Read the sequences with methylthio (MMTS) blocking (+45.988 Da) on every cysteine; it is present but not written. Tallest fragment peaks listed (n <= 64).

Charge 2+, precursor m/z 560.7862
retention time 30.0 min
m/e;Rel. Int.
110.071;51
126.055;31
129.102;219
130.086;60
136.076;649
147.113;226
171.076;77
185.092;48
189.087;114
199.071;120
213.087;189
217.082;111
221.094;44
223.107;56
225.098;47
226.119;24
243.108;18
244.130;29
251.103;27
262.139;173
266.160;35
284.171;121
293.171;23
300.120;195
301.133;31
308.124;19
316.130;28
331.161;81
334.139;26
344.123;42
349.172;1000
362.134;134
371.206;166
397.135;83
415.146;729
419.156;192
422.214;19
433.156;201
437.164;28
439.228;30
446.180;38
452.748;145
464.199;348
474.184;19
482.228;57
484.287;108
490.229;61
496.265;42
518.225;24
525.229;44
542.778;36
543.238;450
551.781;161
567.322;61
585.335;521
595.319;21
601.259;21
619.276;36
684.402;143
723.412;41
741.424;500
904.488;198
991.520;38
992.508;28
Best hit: ESYGVTLSHK
Reliability: 0.99
Modifications: none | Elemental formula: C49H77N13O17 | Calculated monoisotopic mass: 1119.5560 Da | Error: +1.6 ppm | Protein: OCIA domain-containing protein 1 (Ociad1, Q5XIG4) | Location: 210-219 | Precursor neutral mass: 1119.558 Da | Stretches of unproven order: none
Fragment annotation:
* 110.071 = immonium H
* 129.102 = y(1)-H2O
* 130.086 = y(1)-NH3
* 136.076 = immonium Y
* 147.113 = y(1)
* 189.087 = a(2)
* 199.071 = b(2)-H2O
* 217.082 = b(2)
* 221.094 = internal YG
* 223.107 = internal SY-CO
* 225.098 = internal SH
* 251.103 = internal SY
* 266.160 = y(2)-H2O
* 284.171 = y(2)
* 293.171 = y(5)^2
* 308.124 = internal SYG
* 362.134 = b(3)-H2O
* 371.206 = y(3)
* 419.156 = b(4)-H2O
* 437.164 = b(4)
* 439.228 = internal TLSH
* 452.748 = y(8)^2
* 484.287 = y(4)
* 496.265 = y(9)^2
* 518.225 = b(5)-H2O
* 551.781 = p-H2O^2
* 567.322 = y(5)-H2O
* 585.335 = y(5)
* 619.276 = b(6)-H2O
* 684.402 = y(6)
* 723.412 = y(7)-H2O
* 741.424 = y(7)
* 904.488 = y(8)
* 991.520 = y(9)

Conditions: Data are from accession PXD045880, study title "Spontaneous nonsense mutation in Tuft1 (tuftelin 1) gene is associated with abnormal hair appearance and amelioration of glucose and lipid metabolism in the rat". The origin of the sample is Rattus norvegicus. The peptides come from proteins digested with trypsin. The instrument was Orbitrap Exploris 480, and the fragmentation method was HCD.